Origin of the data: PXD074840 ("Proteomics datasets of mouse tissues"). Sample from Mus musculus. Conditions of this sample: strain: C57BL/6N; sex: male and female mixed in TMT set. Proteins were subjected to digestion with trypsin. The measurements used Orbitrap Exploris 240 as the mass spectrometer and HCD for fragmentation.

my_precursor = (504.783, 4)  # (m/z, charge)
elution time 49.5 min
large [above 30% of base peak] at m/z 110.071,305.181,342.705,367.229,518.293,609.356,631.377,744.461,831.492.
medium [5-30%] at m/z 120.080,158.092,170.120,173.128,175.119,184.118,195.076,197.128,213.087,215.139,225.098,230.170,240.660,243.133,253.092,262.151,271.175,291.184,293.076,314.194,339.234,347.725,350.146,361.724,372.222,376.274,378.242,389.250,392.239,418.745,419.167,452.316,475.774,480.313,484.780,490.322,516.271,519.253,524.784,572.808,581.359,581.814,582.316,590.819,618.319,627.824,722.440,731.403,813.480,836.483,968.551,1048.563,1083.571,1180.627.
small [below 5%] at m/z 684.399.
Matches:
1. [+229.1629]-HLEINPDHSIIETLR, 0.99
Mods: a TMT 6/10/11-plex tag on the N-terminus | Molecular formula: C86[13C]4H147N24[15N]O27 | Calculated mass: 2015.1003 Da | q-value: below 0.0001 | Source protein: Heat shock protein HSP 90-alpha (Hsp90aa1, P07901) | Position in protein: 634-648 | Taxon: Mus musculus | Precursor neutral mass: 2015.103 Da | Residues whose order the peaks leave open: T13-L14
Labelled peaks:
immonium H: 110.071
b1: 367.229
b3: 609.356
y7: 831.492
y5: 631.377
b3++: 305.181
y4: 518.293
y6: 744.461
b2: 480.313
intact tag: 230.170
y1: 175.119
y8: 968.551
y3: 389.250
b5++: 418.745
int(TL): 215.139
b4: 722.440
y8-H2O++: 475.774
y8++: 484.780
y10++: 590.819
b1++: 184.118
b5: 836.483
a1: 339.234
int(PDH): 350.146
y10-H2O++ isotope: 582.316
b4++: 361.724
b9-H2O++: 627.824
b2++: 240.660
int(PD): 213.087
b7: 1048.563
b7++: 524.784
y10-H2O++: 581.814
int(HS): 225.098
y10: 1180.627
y1-NH3: 158.092
int(LE): 243.133
int(TL-H2O): 197.128
b7-NH3++: 516.271
y7-H2O: 813.480
int(DH): 253.092
a3: 581.359
a2: 452.316
y9: 1083.571
y2-NH3: 271.175
y3-NH3: 372.222
Likely co-fragmented peptide: [+229.1629]-FLHGVIVAADSR [z=3] - y2 262.151, b2 490.322, y5 519.253, y6 618.319, b4 684.399, y7 731.403